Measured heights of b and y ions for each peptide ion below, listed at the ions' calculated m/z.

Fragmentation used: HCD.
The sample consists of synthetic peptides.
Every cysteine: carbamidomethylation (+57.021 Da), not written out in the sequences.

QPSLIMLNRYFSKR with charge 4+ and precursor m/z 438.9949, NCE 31
175.119=14.0 (y1)
303.214=0.8 (y2)
361.873=3.4 (y8^3+)
390.246=2.8 (y3)
405.554=6.6 (y9^3+)
426.235=1.5 (b4)
428.743=2.0 (y6^2+)
443.248=4.2 (y10^3+)
485.764=27.7 (y7^2+)
537.314=2.6 (y4)
539.319=1.4 (b5)
542.305=75.6 (y13^3+)
542.307=75.6 (y8^2+)
607.827=100.0 (y9^2+)
608.829=26.0 (b10^2+)
664.369=34.4 (y10^2+)
700.378=2.3 (y5)
720.911=1.3 (y11^2+)
764.427=9.6 (y12^2+)

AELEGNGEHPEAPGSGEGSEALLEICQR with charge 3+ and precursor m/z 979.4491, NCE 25
175.119=13.3 (y1)
201.087=22.9 (b2)
303.178=6.6 (y2)
314.171=18.9 (b3)
443.214=9.8 (b4)
463.208=48.0 (y3)
576.292=50.0 (y4)
705.335=91.4 (y5)
818.419=100.0 (y6)
831.356=15.0 (b17^2+)
851.907=57.5 (y16^2+)
887.425=12.0 (y17^2+)
903.382=16.9 (b19^2+)
931.503=67.1 (y7)
937.401=16.9 (b9)
1000.473=14.0 (y19^2+)
1002.540=50.5 (y8)
1034.454=8.5 (b10)
1059.964=26.7 (b22^2+)
1131.583=18.9 (y9)
1163.496=14.6 (b11)
1219.056=7.3 (y23^2+)
1234.533=49.1 (b12)
1247.567=20.6 (y24^2+)
1275.636=22.5 (y11)
1312.088=10.6 (y25^2+)
1368.630=10.6 (y26^2+)
1461.700=7.6 (y13)

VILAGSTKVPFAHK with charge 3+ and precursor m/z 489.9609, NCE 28
147.113=2.6 (y1)
213.160=17.8 (b2)
284.172=2.4 (y2)
300.169=1.7 (y5^2+)
326.244=2.6 (b3)
355.209=0.5 (y3)
385.742=0.5 (b8^2+)
397.281=0.5 (b4)
507.790=1.9 (y9^2+)
536.301=12.6 (y10^2+)
571.819=24.0 (y11^2+)
599.330=12.7 (y5)
628.362=100.0 (y12^2+)
684.904=17.1 (y13^2+)
698.398=3.7 (y6)
770.477=1.3 (b8)
826.493=2.1 (y7)
869.545=0.5 (b9)
927.541=1.5 (y8)
1014.573=0.4 (y9)
1071.595=1.6 (y10)
1142.632=1.1 (y11)

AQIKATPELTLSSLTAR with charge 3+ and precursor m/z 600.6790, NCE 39
175.119=24.4 (y1)
200.103=34.7 (b2)
246.156=5.2 (y2)
313.187=9.1 (b3)
347.204=12.7 (y3)
355.713=1.2 (b7^2+)
420.235=2.3 (b8^2+)
441.282=1.3 (b4)
460.288=13.0 (y4)
481.287=0.8 (y9^2+)
512.319=7.3 (b5)
547.320=33.4 (y5)
613.367=20.8 (b6)
634.352=100.0 (y6)
680.378=1.0 (y13^2+)
710.420=1.2 (b7)
747.436=34.9 (y7)
839.462=23.4 (b8)
848.484=22.8 (y8)
952.546=4.7 (b9)
961.568=4.4 (y9)
1053.594=1.9 (b10)
1090.610=1.1 (y10)
1187.663=1.1 (y11)

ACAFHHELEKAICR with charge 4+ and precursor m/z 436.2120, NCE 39
175.119=90.2 (y1)
232.075=24.0 (b2)
335.150=33.4 (y2)
448.234=48.6 (y3)
519.271=100.0 (y4)
578.301=27.9 (y9^2+)
646.830=14.3 (y10^2+)
647.366=37.3 (y5)
776.408=19.0 (y6)
889.492=31.0 (y7)
1018.535=18.3 (y8)
1155.594=10.5 (y9)

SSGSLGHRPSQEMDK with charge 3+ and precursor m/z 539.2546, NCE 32
147.113=10.0 (y1)
175.071=18.2 (b2)
232.093=3.2 (b3)
262.140=6.8 (y2)
319.125=4.2 (b4)
391.699=0.8 (b8^2+)
393.180=5.4 (y3)
417.687=0.9 (y7^2+)
432.209=0.9 (b5)
495.737=4.3 (y8^2+)
522.223=3.3 (y4)
564.267=9.9 (y9^2+)
592.777=52.3 (y10^2+)
612.292=3.0 (b12^2+)
626.289=1.0 (b7)
649.320=26.3 (y11^2+)
677.812=2.2 (b13^2+)
692.836=21.9 (y12^2+)
721.346=100.0 (y13^2+)
735.326=8.3 (b14^2+)
764.862=29.5 (y14^2+)
782.390=1.7 (b8)
834.366=7.8 (y7)
990.467=2.2 (y8)
1127.526=0.7 (y9)

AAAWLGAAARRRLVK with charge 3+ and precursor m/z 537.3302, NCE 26
143.081=41.7 (b2)
147.113=21.7 (y1)
214.119=16.3 (b3)
400.198=11.8 (b4)
513.282=15.7 (b5)
549.354=92.1 (y10^2+)
605.896=90.0 (y11^2+)
698.936=87.0 (y12^2+)
734.455=100.0 (y13^2+)
769.973=18.5 (y14^2+)

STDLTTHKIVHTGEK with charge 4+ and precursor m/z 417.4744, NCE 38
147.113=100.0 (y1)
167.092=16.3 (y3^2+)
189.087=43.3 (b2)
286.145=10.9 (y5^2+)
333.177=34.2 (y3)
333.182=34.2 (b9^3+)
434.225=62.9 (y4)
456.269=12.2 (y8^2+)
524.799=38.4 (y9^2+)
571.283=37.6 (y5)
625.846=22.1 (y11^2+)
670.352=29.6 (y6)
783.436=51.3 (y7)
911.531=32.4 (y8)

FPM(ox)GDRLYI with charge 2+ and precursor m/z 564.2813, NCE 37
132.102=17.7 (y1)
245.128=8.6 (b2)
295.165=11.1 (y2)
360.660=3.7 (b6^2+)
490.747=66.7 (y8^2+)
564.350=20.8 (y4)
679.377=6.5 (y5)
736.399=100.0 (y6)
883.434=68.8 (y7)
980.487=10.0 (y8)

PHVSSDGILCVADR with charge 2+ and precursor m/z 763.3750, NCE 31
175.119=21.2 (y1)
235.119=100.0 (b2)
334.187=14.3 (b3)
361.183=3.7 (y3)
421.219=6.0 (b4)
460.251=3.1 (y4)
620.282=5.9 (y5)
623.278=4.6 (b6)
714.849=31.4 (y13^2+)
733.366=11.2 (y6)
793.384=5.7 (b8)
903.472=20.8 (y8)
1018.499=9.3 (y9)
1105.531=12.0 (y10)
1192.563=56.7 (y11)
1291.631=48.5 (y12)

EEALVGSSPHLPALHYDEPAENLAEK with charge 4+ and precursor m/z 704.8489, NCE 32
147.113=15.7 (y1)
259.092=38.6 (b2)
276.155=16.6 (y2)
330.130=30.8 (b3)
347.193=16.8 (y3)
436.230=9.6 (y8^2+)
443.214=7.6 (b4)
460.277=7.5 (y4)
542.282=1.3 (b5)
566.277=2.0 (y15^3+)
574.320=11.5 (y5)
639.796=1.8 (y11^2+)
649.658=10.3 (y17^3+)
682.009=38.3 (y18^3+)
708.326=26.1 (y12^2+)
711.020=7.8 (y19^3+)
740.031=5.9 (y20^3+)
759.038=100.0 (y21^3+)
764.868=4.3 (y13^2+)
774.399=6.5 (y7)
792.061=71.3 (y22^3+)
800.386=2.9 (y14^2+)
829.755=9.3 (y23^3+)
848.912=53.3 (y15^2+)
853.434=11.3 (y24^3+)
871.452=56.7 (y8)
890.761=0.8 (b25^3+)
896.449=1.5 (y25^3+)
905.455=19.2 (y16^2+)
973.984=9.4 (y17^2+)
1000.495=20.8 (y9)
1022.510=20.3 (y18^2+)
1057.513=0.9 (b20^2+)
1066.026=3.9 (y19^2+)
1109.542=2.3 (y20^2+)
1115.521=30.6 (y10)
1120.563=1.0 (b11)
1138.053=13.5 (y21^2+)
1187.587=4.6 (y22^2+)
1278.585=31.0 (y11)
1415.644=4.1 (y12)
1696.818=6.7 (y15)

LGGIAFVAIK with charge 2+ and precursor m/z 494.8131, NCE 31
147.113=36.9 (y1)
171.113=22.9 (b2)
228.134=6.2 (b3)
260.197=15.8 (y2)
331.234=45.8 (y3)
381.250=5.8 (y7^2+)
430.302=14.6 (y4)
438.271=19.5 (y9^2+)
577.371=19.8 (y5)
648.408=12.9 (y6)
729.429=7.9 (b8)
875.535=100.0 (y9)